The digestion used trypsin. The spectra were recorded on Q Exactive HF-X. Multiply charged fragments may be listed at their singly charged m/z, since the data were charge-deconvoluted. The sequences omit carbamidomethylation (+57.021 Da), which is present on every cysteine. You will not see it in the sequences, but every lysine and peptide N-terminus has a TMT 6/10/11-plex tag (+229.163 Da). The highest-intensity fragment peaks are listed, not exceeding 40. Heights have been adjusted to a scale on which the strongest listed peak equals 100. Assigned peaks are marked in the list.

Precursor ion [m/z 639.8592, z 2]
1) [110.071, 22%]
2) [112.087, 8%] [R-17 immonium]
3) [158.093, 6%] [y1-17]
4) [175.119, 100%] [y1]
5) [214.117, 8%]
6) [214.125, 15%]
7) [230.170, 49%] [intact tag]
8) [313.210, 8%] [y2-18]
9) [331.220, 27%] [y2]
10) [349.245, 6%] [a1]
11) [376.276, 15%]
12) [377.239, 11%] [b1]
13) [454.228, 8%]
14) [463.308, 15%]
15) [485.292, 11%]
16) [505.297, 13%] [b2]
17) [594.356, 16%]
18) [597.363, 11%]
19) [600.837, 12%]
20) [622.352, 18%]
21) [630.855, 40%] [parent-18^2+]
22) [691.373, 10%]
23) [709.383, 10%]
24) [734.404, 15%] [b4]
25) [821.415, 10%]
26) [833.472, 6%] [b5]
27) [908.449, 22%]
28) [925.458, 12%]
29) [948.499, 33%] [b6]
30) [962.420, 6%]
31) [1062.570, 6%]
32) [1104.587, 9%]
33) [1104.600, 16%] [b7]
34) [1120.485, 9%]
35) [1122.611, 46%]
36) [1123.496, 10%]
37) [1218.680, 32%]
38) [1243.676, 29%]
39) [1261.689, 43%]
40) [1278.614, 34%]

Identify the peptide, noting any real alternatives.
FQTQVDRR
Certainty: secure
Other possibilities: none found

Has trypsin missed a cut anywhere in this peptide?
1, on the C-terminal side of R7.